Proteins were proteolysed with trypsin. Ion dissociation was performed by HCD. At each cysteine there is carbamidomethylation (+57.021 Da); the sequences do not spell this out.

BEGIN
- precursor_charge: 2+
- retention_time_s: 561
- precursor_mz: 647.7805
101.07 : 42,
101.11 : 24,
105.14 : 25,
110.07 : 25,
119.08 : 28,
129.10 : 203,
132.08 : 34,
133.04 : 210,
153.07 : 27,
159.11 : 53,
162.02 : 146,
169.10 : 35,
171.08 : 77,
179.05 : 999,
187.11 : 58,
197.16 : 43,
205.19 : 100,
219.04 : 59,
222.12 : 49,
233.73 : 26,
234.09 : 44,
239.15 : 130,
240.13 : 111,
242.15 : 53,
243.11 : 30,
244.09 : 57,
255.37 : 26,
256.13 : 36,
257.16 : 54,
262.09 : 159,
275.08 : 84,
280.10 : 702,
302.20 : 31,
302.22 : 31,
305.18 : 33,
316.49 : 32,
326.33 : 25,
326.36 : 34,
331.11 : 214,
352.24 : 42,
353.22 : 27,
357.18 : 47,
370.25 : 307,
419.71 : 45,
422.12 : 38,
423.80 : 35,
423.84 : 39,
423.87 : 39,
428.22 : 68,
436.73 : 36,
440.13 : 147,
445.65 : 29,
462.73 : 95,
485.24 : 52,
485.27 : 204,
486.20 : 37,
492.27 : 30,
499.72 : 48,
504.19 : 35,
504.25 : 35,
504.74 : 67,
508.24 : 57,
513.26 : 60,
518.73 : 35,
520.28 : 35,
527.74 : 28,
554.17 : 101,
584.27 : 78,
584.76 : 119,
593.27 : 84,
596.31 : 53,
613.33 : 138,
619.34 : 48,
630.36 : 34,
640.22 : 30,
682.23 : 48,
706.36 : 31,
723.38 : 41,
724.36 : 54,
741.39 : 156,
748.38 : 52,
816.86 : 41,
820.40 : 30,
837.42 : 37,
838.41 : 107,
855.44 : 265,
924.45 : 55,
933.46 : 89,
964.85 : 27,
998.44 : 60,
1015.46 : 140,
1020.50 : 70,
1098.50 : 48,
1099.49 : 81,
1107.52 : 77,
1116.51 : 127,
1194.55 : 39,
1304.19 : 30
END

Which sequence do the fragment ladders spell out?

The precursor is at m/z 647.7805, its charge is 2+, and its neutral mass is 1293.546 Da.

The y-ion series, read from the C-terminus, with a start of 19.018 (water plus a proton):
y1 179.05: +160.03 = C(+57.02)
y2 280.10: +101.05 = T
y3 440.13: +160.03 = C(+57.02)
y4 554.17: +114.04 = N
y5 682.23: +128.06 = Q
Interval from the last y ion to the full peptide (MH+): 612.32 = a gap (residues unknown)

Take a proton (1.007) as the start and read the b series from the N-terminus:
b2 257.16: +256.15 = possibly K + Q
b3 370.25: +113.09 = L/I
b4 485.27: +115.02 = D
b5 613.33: +128.06 = Q
b6 741.39: +128.06 = Q
b7 855.44: +114.05 = N
b8 1015.46: +160.02 = C(+57.02)
b9 1116.51: +101.05 = T
Beyond the last b ion, up to the whole peptide (MH+, less water): 160.03 = C(+57.02)

Result: {256.15}LDQQNCTC, incomplete where a mass is shown. Mass does not tell L from I, so L stands for either.

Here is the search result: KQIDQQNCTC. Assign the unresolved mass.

256.15 Da is KQ, whose residues add up to 256.154.
Its calculated mass is 1293.544 Da, and the precursor gives 1293.546.

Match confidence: 99%
Ions assigned: 101.07 immonium Q, 101.11 a_1, 133.04 immonium C(cam), 179.05 y_1, 239.15 b_2-H2O, 240.13 b_2-NH3, 242.15 int. QI, 243.11 int. QN, 244.09 int. DQ, 257.16 b_2, 262.09 y_2-H2O, 275.08 int. NC, 280.10 y_2, 352.24 b_3-H2O, 353.22 b_3-NH3, 357.18 int. QID, 370.25 b_3, 419.71 b_7-NH3²⁺, 422.12 y_3-H2O, 428.22 b_7²⁺, 440.13 y_3, 485.24 int. QIDQ, 485.27 b_4, 486.20 int. DQQN, 499.72 b_8-NH3²⁺, 504.19 int. QNCT, 508.24 b_8²⁺, 554.17 y_4, 596.31 b_5-NH3, 613.33 b_5, 682.23 y_5, 723.38 b_6-H2O, 724.36 b_6-NH3, 741.39 b_6, 837.42 b_7-H2O, 838.41 b_7-NH3, 855.44 b_7, 998.44 b_8-NH3, 1015.46 b_8, 1098.50 b_9-H2O, 1099.49 b_9-NH3, 1116.51 b_9